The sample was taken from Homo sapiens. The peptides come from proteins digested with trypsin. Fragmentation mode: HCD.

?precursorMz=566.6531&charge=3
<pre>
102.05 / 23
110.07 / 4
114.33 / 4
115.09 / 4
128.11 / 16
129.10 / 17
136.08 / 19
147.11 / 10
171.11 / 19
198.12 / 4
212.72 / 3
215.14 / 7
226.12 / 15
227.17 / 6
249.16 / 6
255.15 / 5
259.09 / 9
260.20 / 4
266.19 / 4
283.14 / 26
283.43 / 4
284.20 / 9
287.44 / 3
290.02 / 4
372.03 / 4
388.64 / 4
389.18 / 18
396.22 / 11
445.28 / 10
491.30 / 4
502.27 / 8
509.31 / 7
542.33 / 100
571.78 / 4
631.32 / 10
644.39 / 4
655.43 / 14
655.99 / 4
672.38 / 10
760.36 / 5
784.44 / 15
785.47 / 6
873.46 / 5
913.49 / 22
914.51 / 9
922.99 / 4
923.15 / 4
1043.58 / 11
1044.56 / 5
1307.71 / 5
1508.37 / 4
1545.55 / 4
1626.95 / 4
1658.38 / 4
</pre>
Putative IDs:
* (ac)-LKPQYLEELPGQLK | 99%
Modified residues: acetylation on the N-terminus | Error: -1.5 ppm | Share of listed intensity explained: 69% | Bonds covered: 10 of 13 | Source protein: Glutathione S-transferase Mu 3 (GSTM3, P21266) | Position in protein: 127-140 | Taxon: Homo sapiens | Precursor neutral mass: 1696.937 Da
Fragment ions:
Imm-E 102.05
a1 128.11
y1-H2O 129.10
Imm-Y 136.08
y1 147.11
internal PQ-CO 198.12
internal PQ 226.12
internal EE 259.09
y2 260.20
b2-H2O 266.19
internal PGQ 283.14
b2 284.20
internal LPGQ 396.22
y4 445.28
b4-H2O 491.30
internal PQYL 502.27
b4 509.31
y5 542.33
y6 655.43
b5 672.38
y7 784.44
b6 785.47
y8 913.49
b7 914.51